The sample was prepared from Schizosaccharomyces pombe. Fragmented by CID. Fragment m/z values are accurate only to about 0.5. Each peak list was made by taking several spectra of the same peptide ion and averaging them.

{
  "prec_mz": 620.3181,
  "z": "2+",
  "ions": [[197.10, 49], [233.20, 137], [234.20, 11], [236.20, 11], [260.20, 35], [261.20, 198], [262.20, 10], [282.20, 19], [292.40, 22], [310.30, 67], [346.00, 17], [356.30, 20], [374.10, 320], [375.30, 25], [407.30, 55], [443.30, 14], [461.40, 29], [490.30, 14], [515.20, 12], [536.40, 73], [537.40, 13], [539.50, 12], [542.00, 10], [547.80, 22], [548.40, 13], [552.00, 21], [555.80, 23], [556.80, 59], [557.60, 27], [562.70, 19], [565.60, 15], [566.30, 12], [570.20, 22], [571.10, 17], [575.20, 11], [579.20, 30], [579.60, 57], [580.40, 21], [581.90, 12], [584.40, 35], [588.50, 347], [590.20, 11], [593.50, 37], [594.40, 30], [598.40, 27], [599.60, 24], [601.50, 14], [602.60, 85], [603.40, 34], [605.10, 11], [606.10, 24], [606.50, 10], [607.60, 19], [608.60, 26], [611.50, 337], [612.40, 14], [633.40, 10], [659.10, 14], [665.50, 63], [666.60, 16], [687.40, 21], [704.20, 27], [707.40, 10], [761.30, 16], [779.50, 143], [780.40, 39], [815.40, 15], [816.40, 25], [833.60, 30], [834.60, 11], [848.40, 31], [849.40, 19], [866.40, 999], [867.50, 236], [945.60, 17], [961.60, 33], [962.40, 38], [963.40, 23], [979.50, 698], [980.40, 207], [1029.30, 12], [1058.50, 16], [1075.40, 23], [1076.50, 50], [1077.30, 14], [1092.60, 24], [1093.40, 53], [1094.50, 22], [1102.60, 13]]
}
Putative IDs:
- M(+15.99)LLSNEEFLK [0.99]
Mods: oxidation on M1; Chemical formula: C55H90N12O18S; Theoretical neutral mass: 1238.6217 Da; Protein match: Signal recognition particle subunit srp14 (srp14, Q9P372); Taxon: Schizosaccharomyces pombe
Marked peaks: 866.40 y(7), 979.50 y(8), 611.50 prec-18^2, 374.10 b(3), 867.50 y(7) iso1, 261.20 b(2), 779.50 y(6), 233.20 a(2), 536.40 y(4), 665.50 y(5), 407.30 y(3), 1093.40 b(9), 1076.50 b(9)-17, 780.40 y(6) iso1, 260.20 y(2), 961.60 y(8)-18, 848.40 y(7)-18, 461.40 b(4), 704.20 b(6), 375.30 b(3) iso1, 816.40 b(7)-17, 1092.60 y(9), 1094.50 b(9) iso1, 687.40 b(6)-17, 356.30 b(3)-18, 666.60 y(5) iso1, 1077.30 b(9)-17 iso1, 537.40 y(4) iso1